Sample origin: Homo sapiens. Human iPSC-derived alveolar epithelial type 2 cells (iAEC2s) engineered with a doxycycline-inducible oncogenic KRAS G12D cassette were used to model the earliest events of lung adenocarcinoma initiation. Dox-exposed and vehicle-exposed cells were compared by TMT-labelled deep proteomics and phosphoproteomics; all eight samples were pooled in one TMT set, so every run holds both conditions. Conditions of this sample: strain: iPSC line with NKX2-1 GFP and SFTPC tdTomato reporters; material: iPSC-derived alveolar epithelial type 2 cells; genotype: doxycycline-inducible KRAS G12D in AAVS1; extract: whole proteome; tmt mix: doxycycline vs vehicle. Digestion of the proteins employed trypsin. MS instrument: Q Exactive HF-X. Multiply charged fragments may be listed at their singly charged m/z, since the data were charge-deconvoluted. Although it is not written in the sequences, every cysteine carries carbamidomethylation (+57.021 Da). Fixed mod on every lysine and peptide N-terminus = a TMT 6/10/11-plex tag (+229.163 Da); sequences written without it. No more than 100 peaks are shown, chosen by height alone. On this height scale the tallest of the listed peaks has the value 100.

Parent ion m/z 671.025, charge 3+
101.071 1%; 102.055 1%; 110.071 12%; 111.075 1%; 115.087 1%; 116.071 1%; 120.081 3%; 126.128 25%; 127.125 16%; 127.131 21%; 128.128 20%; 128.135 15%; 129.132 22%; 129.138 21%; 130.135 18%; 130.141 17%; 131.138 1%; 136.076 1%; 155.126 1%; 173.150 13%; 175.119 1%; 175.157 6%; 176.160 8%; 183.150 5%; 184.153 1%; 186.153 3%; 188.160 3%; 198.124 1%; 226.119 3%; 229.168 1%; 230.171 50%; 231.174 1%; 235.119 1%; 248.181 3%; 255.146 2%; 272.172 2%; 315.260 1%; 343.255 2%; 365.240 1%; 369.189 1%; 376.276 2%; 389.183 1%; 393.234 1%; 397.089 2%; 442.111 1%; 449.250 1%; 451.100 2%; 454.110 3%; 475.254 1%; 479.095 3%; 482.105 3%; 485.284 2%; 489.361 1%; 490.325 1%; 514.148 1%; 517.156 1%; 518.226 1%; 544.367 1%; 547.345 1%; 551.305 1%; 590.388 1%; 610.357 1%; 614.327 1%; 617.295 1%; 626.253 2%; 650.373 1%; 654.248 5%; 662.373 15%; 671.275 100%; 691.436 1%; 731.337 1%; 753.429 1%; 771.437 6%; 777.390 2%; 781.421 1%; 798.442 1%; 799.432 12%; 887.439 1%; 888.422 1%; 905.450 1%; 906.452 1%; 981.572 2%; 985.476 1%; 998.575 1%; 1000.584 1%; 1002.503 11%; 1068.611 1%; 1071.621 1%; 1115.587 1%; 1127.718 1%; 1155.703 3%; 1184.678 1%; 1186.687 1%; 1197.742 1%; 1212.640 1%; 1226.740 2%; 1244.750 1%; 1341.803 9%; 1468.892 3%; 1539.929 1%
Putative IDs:
1. IFGDHPIPQYEVNPR (confidence 99%)
PTMs: only the fixed ones
Monoisotopic mass: 2010.0526 Da
Explained intensity: 59%
Bonds covered: 13 of 14
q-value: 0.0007
Protein match: HAUS augmin-like complex subunit 1 (HAUS1, Q96CS2)
Residues: 18-32
Taxon: Homo sapiens
Neutral mass: 2010.053 Da
Order taken from the database: V12-N13
Fragment matches: 175.119 y_1+, 272.172 y_2+, 485.284 y_4+, 614.327 y_5+, 777.390 y_6+, 905.450 y_7+, 1002.503 y_8+, 1115.587 y_9+, 1212.640 y_10+, 343.255 b_1+, 490.325 b_2+, 547.345 b_3+, 662.373 b_4+, 799.432 b_5+, 255.146 y_2-NH3+, 369.189 y_3-NH3+, 887.439 y_7-H2O+, 888.422 y_7-NH3+, 985.476 y_8-NH3+, 781.421 b_5-H2O+, 315.260 a_1+, 771.437 a_5+, 389.183 int PQY, 518.226 int PQYE, 617.295 int PQYEV, 731.337 int PQYEVN, 101.071 Q immonium, 102.055 E immonium, 110.071 H immonium, 120.081 F immonium, 136.076 Y immonium, 230.171 tag ion, 126.128 reporter ion, 127.125 reporter ion, 127.131 reporter ion, 128.128 reporter ion, 128.135 reporter ion, 129.132 reporter ion, 129.138 reporter ion, 130.135 reporter ion, 130.141 reporter ion, 131.138 reporter ion, 111.075 H immonium isotope, 231.174 tag ion isotope